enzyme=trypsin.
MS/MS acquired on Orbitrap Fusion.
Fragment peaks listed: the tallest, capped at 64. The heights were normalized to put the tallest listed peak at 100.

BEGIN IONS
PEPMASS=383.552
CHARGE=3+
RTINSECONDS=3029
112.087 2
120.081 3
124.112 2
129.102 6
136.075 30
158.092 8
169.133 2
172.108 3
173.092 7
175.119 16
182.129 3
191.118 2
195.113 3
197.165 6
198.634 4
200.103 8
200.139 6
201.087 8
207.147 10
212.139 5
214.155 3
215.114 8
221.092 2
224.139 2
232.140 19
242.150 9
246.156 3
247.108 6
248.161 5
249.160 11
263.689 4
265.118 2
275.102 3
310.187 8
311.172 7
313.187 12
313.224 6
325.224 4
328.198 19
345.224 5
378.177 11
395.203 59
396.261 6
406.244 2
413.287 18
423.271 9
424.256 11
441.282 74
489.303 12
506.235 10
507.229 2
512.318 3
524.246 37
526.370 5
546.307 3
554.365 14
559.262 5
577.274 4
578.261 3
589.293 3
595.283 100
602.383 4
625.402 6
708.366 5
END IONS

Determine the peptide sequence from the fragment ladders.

Precursor (3+) at m/z 383.552: neutral mass 1147.634 Da.

y series from the C-terminal end, starting value H2O + H+ (19.018):
y1 175.119: +156.101 = R
y2 232.140: +57.021 = G
y3 395.203: +163.063 = Y
y4 524.246: +129.043 = E
y5 595.283: +71.037 = A
y6 708.366: +113.083 = L/I
From the final y ion to the full peptide (MH+): 440.28 = residues left unassigned

Starting from a proton (1.007), the b series reads from the N-terminus:
b2 200.139: +199.132 = a gap that fits A + K (order open)
b3 328.198: +128.059 = Q
b4 441.282: +113.084 = L/I
b5 554.365: +113.083 = L/I
b6 625.402: +71.037 = A

Result: (199.132 Da)QLLAEYGR, incomplete where a mass is shown. Any L could be I.

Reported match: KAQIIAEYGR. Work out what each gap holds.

199.132 = KA (calculated 199.132)
The peptide's calculated mass is 1147.635 Da.

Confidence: 99%
Ion assignments: 175.119: y1+; 232.140: y2+; 395.203: y3+; 524.246: y4+; 595.283: y5+; 708.366: y6+; 200.139: b2+; 328.198: b3+; 441.282: b4+; 554.365: b5+; 625.402: b6+; 158.092: y1-NH3+; 215.114: y2-NH3+; 378.177: y3-NH3+; 506.235: y4-H2O+; 577.274: y5-H2O+; 578.261: y5-NH3+; 182.129: b2-H2O+; 310.187: b3-H2O+; 311.172: b3-NH3+; 423.271: b4-H2O+; 424.256: b4-NH3+; 212.139: b4-H2O++; 413.287: a4+; 526.370: a5+; 172.108: internal AQ-CO; 173.092: internal AE-CO; 200.103: internal AQ; 201.087: internal AE; 214.155: internal QI-CO; 221.092: internal YG; 242.150: internal QI; 313.187: internal AQI; 112.087: imm R-NH3; 136.075: imm Y